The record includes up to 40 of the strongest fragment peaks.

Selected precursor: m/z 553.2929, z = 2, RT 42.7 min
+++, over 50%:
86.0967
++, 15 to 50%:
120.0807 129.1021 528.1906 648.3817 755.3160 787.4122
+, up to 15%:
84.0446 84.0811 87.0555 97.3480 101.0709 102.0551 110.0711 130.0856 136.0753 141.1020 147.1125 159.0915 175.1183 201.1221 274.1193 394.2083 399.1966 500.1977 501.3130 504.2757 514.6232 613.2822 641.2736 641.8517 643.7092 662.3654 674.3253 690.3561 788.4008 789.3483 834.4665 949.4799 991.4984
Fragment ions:
Imm-L/I 86.0967
Imm-F 120.0807
a2 129.1021
Imm-W 159.0915
y1 175.1183
y5 501.3130
y6 648.3817
y7 834.4665
y8 949.4799
Suggested sequence: GVDWFAAAIR
Conf.: 0.99
Formula: C52H76N14O13 | Calculated monoisotopic mass: 1104.5716 Da | Error: -0.3 ppm | Intensity explained: 45% | Order taken from the database: G1-V2, A6-I9

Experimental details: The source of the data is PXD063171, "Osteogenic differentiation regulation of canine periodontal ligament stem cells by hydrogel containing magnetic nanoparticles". Organism of origin: Canis lupus lupus. The sample: material: periodontal ligament stem cells. The proteins had been digested by trypsin. Measured on Q Exactive.